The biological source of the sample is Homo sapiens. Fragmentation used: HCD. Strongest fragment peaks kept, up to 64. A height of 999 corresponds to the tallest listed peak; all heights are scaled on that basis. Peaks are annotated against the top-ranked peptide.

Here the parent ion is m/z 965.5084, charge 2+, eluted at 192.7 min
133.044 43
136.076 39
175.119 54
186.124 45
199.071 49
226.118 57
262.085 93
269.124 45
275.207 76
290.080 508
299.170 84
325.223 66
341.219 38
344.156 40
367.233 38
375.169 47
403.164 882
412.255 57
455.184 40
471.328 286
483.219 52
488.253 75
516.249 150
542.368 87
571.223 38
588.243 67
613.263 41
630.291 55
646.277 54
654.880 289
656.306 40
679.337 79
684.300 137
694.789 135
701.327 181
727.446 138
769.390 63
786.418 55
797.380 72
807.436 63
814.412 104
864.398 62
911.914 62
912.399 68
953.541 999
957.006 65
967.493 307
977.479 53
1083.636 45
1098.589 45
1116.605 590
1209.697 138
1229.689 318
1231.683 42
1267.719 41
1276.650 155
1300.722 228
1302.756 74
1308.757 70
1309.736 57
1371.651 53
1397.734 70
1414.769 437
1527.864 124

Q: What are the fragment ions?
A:
y2 +KK 275.207
y4 +PV 471.328
y5 +A 542.368
y7 +GQ 727.446
y9 +PE 953.541
y10 +Y 1116.605
y11 +L 1229.689
y12 +A 1300.722
y13 +N 1414.769
y14 +I 1527.864
b2 +C[Carbamidomethyl]E 290.080
b3 +L 403.164
b4 +I 516.249
b5 +N 630.291
b6 +A 701.327
b7 +L 814.412
b8 +Y 977.479
y10-H2O 1098.589
y13-NH3 1397.734
b5-NH3 613.263
b6-NH3 684.300
b7-NH3 797.380
a1 133.044
a2 262.085
a3 375.169
a4 488.253
a7 786.418
int INA 299.170
int PVK 325.223
int LIN 341.219
int LINA 412.255
int PEGQA 483.219
immonium Y 136.076

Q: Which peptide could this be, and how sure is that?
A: C[Carbamidomethyl]ELINALYPEGQAPVKK (prob. 99%)

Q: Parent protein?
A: Transgelin-2 (TAGLN2, P37802), residues 63 to 79.